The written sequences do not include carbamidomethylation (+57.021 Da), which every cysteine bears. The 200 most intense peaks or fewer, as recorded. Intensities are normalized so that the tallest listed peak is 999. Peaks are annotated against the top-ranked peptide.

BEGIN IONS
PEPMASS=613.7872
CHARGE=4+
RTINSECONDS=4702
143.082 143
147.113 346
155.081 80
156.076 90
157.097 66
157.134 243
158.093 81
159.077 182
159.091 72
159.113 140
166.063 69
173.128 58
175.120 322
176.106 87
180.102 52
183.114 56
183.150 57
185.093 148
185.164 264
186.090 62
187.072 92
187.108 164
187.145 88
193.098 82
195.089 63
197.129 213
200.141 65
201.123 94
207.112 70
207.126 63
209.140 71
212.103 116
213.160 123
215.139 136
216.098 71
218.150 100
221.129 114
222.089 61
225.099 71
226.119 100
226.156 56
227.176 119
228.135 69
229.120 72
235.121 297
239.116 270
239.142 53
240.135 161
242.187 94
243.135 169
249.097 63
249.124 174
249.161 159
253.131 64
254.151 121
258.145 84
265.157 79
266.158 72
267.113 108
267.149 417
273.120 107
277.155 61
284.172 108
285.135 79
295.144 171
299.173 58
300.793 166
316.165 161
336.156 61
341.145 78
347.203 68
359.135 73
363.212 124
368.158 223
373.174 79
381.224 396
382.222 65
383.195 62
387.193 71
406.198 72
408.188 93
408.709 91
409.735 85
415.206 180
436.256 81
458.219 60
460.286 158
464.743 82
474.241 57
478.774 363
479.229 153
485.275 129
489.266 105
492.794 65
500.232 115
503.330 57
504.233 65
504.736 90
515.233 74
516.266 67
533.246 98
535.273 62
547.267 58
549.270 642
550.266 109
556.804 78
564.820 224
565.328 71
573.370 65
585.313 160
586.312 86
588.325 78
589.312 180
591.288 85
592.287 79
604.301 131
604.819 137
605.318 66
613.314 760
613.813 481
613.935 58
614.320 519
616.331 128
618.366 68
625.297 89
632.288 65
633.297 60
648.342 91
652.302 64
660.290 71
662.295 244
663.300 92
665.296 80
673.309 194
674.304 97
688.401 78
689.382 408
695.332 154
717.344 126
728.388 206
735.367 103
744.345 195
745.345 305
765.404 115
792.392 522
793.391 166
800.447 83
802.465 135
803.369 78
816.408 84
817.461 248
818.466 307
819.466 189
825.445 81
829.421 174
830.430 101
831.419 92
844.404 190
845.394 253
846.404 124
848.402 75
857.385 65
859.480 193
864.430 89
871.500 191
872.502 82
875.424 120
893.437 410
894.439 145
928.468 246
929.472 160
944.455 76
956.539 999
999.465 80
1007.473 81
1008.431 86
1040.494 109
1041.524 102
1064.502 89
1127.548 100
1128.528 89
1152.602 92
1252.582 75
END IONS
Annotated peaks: 147.113 (y1+ +K), 284.172 (y2+ +H), 381.224 (y3+ +P), 585.313 (y5+ +GF), 415.206 (y7++ +PM[+15.9949]), 295.144 (b2+ +FF), 533.246 (b4+ +TH), 662.295 (b5+ +E), 1252.582 (b10+), 363.212 (y3-H2O+), 765.404 (y7-CH4SO+), 717.344 (y12-NH3++), 515.233 (b4-H2O+), 803.369 (b13-H2O++), 267.149 (a2+), 586.312 (y5+ M+1), 663.300 (b5+ M+1)
Proposed peptide: FFTHEPQDIHHFSPM[+15.9949]GFPHK [highly likely, 90%]
PTMs: oxidation on M15 | Theoretical neutral mass: 2451.1219 Da | Error: -0.9 ppm | Intensity explained: 11% | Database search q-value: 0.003 | From protein: Clusterin (Clu, P05371) | Order not fixed by the main ion series: T3-H4, P6-H10, H11-S13, P14-M15, G16-F17

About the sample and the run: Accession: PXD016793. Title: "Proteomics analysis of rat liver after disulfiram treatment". Biological source: Rattus norvegicus. Recorded for this sample: strain: Sprague-Dawley; material: liver; treatment: disulfiram; dose: 100 mg/kg body weight; medium: standard diet; time: 12 weeks. Cleaved with trypsin. Fragmentation by HCD; spectra measured on Q Exactive.